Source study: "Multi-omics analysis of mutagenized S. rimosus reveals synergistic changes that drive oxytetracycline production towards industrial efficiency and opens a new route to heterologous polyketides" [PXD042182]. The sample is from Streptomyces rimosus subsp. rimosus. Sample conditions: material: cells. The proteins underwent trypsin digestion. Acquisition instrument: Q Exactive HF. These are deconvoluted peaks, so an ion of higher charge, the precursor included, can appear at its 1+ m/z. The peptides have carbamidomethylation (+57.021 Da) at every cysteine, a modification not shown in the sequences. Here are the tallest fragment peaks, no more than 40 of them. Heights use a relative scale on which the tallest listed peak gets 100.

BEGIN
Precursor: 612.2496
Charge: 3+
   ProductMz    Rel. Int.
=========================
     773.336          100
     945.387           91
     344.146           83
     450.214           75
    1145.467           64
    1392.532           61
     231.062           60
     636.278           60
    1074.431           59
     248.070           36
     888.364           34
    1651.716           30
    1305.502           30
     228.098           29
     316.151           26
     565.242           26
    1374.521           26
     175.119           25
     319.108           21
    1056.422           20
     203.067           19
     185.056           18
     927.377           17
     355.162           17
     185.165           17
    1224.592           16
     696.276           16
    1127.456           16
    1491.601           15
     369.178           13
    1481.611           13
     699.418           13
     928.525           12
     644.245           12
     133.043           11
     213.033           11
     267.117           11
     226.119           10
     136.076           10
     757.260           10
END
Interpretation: DDLVSCAEGN(+0.98)HADSGMR (confidence 0.99)
PTMs: deamidation on N10
Molecular formula: C70H111N23O31S2
Theoretical neutral mass: 1833.7258 Da
Mass error: +0.7 ppm
From protein: DUF2795 domain-containing protein (SRIMR7_08380, A0ABY3YW40)
Species: Streptomyces rimosus
Observed mass: 1833.727 Da
Residues whose order the peaks leave open: S14-M16
Fragment matches: 133.043 -> Imm-C(cam), 175.119 -> y1, 203.067 -> a2, 231.062 -> b2, 248.070 -> internal-SC, 316.151 -> a3, 319.108 -> internal-SCA, 344.146 -> b3, 450.214 -> y4, 565.242 -> y5, 636.278 -> y6, 644.245 -> y12-H2O++, 773.336 -> y7, 888.364 -> y8, 927.377 -> y9-H2O, 945.387 -> y9, 1056.422 -> y10-H2O, 1074.431 -> y10, 1127.456 -> y11-H2O, 1145.467 -> y11, 1305.502 -> y12, 1374.521 -> y13-H2O, 1392.532 -> y13, 1491.601 -> y14